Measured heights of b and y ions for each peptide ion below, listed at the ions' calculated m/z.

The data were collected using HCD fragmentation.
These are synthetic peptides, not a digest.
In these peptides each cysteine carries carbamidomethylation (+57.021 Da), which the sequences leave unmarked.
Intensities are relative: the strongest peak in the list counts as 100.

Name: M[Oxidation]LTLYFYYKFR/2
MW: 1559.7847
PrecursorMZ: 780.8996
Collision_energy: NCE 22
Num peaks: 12
175.12 27 y1
261.13 74 b2
322.19 31 y2
362.17 26 b3
613.35 19 y4
638.32 30 b5
650.84 52 y9++
776.41 48 y5
923.48 71 y6
1086.54 100 y7
1199.62 60 y8
1300.67 82 y9

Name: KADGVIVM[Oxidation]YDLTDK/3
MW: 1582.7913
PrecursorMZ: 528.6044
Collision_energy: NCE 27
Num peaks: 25
147.11 4 y1
200.14 1 b2
262.14 6 y2
292.67 2 b6++
315.17 4 b3
342.21 12 b7++
363.19 10 y3
372.19 2 b4
377.68 4 y6++
415.73 8 b8++
451.20 14 y7++
471.26 49 b5
476.27 14 y4
500.74 19 y8++
554.77 1 b10++
584.34 100 b6
591.30 24 y5
661.84 1 b12++
683.41 44 b7
754.36 66 y6
830.44 8 b8
901.40 48 y7
1000.47 13 y8
1108.53 1 b10
1113.55 1 y9

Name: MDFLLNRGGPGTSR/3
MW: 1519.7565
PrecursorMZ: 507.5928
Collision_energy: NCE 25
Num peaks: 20
175.12 1 y1
247.07 26 b2
259.14 3 y5++
262.15 1 y2
287.65 1 y6++
394.14 17 b3
394.21 2 y8++
420.22 1 y4
445.73 1 b7++
451.23 24 y9++
507.23 3 b4
507.78 90 y10++
517.27 3 y5
564.32 50 y11++
574.29 1 y6
620.31 1 b5
631.32 3 y7
637.85 100 y12++
695.37 89 y13++
1004.50 1 b9

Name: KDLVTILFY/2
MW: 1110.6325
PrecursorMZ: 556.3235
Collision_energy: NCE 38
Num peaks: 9
182.08 100 y1
244.13 18 b2
329.15 63 y2
357.21 26 b3
456.28 17 b4
557.33 21 b5
670.41 67 b6
783.50 37 b7
930.57 6 b8

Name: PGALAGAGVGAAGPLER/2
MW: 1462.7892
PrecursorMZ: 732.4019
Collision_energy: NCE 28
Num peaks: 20
155.08 36 b2
175.12 36 y1
226.12 69 b3
339.20 46 b4
410.24 49 b5
467.26 12 b6
514.30 21 y4
538.30 24 b7
571.32 12 y5
595.32 21 b8
619.85 47 y14++
642.36 21 y6
694.39 33 b9
770.42 72 y8
869.48 29 y9
926.51 59 y10
997.54 35 y11
1054.56 100 y12
1125.60 51 y13
1238.69 20 y14